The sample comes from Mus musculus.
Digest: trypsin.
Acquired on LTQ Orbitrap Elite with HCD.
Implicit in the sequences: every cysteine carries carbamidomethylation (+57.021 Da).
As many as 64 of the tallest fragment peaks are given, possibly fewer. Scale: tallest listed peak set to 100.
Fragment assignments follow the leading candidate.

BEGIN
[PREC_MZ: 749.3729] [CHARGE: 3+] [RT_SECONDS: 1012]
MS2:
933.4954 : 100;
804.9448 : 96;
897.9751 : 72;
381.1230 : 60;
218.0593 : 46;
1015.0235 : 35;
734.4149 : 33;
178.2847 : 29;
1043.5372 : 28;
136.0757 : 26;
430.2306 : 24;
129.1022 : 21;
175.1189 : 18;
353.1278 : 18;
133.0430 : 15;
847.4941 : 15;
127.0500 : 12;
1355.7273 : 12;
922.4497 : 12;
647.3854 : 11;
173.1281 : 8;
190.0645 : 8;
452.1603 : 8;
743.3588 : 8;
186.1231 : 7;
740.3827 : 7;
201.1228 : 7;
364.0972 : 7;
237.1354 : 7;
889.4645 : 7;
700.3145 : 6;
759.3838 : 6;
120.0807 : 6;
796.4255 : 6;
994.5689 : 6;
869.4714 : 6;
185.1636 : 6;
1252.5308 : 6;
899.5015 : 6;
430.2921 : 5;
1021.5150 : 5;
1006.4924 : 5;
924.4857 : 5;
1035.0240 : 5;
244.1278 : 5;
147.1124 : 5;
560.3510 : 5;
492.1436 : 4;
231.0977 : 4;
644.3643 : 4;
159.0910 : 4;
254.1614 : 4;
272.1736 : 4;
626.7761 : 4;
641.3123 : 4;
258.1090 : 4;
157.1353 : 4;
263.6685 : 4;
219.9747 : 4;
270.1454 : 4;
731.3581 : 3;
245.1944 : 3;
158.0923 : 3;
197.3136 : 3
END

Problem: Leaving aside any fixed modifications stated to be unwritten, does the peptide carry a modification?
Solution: No modifications to list.

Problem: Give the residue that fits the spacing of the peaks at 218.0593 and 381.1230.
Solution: The gap comes to 163.0637. The residue that fits is tyrosine (Y), residue mass 163.0633.

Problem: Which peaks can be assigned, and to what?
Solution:
* 120.0807 = Imm-F
* 133.0430 = a1
* 136.0757 = Imm-Y
* 158.0923 = y1-NH3
* 173.1281 = internal-IS-CO
* 175.1189 = y1
* 186.1231 = internal-GK
* 190.0645 = a2
* 201.1228 = internal-IS
* 218.0593 = b2
* 254.1614 = internal-PR
* 258.1090 = internal-AGE
* 353.1278 = a3
* 381.1230 = b3
* 452.1603 = b4
* 560.3510 = y5
* 626.7761 = b11++
* 647.3854 = y6
* 700.3145 = b12++
* 734.4149 = y7
* 743.3588 = precursor-H2O+++
* 796.4255 = y14-NH3++
* 804.9448 = y14++
* 847.4941 = y8
* 869.4714 = y15++
* 889.4645 = y16-NH3++
* 897.9751 = y16++
* 924.4857 = y17-H2O++
* 933.4954 = y17++
* 994.5689 = y9
* 1015.0235 = y18++
* 1035.0240 = y19-NH3++
* 1043.5372 = y19++
* 1252.5308 = b11
* 1355.7273 = y12

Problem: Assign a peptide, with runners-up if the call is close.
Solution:
* CGYAGEPRPTYFISSTVGKR (almost certain)

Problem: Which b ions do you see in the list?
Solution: b2, b3, b4, b11 and b12.